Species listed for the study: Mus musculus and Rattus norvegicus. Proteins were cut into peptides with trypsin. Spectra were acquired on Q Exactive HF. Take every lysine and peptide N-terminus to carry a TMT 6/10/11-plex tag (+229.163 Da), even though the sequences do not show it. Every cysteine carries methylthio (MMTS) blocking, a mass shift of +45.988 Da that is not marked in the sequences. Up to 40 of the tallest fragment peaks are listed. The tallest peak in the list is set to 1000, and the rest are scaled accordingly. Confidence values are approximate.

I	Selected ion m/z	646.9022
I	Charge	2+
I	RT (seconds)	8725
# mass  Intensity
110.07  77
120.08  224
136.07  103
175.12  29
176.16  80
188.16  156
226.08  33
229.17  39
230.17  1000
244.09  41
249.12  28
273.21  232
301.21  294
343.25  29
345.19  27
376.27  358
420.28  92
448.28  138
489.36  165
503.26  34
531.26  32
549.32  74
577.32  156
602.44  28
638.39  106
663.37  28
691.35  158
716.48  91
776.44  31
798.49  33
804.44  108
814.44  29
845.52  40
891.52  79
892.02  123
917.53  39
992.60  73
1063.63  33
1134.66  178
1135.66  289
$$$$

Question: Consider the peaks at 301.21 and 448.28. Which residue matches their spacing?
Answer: The gap amounts to 147.07; the matching residue is phenylalanine (F) at residue mass 147.07.

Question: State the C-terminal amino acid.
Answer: It is lysine (K).

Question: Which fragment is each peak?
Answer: 376.27 -> y(1) +K, 489.36 -> y(2) +I, 602.44 -> y(3) +I, 716.48 -> y(4) +N, 845.52 -> y(5) +E, 992.60 -> y(6) +F, 301.21 -> b(1) +A, 448.28 -> b(2) +F, 577.32 -> b(3) +E, 691.35 -> b(4) +N, 804.44 -> b(5) +I, 917.53 -> b(6) +I, 273.21 -> a(1), 420.28 -> a(2), 549.32 -> a(3), 663.37 -> a(4), 776.44 -> a(5), 638.39 -> precursor-NH3++, 226.08 -> internal-EN-H2O, 244.09 -> internal-EN, 120.08 -> immonium F, 230.17 -> whole tag

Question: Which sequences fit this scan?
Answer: AFENIIK
Estimated probability: 99%
Other possibilities: none in contention

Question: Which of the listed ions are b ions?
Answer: b1, b2, b3, b4, b5 and b6.

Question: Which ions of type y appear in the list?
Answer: y1, y2, y3, y4, y5 and y6.

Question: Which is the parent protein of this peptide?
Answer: Interferon-induced GTP-binding protein Mx1 (Mx1, P18588, Rattus norvegicus), residues 446 to 452.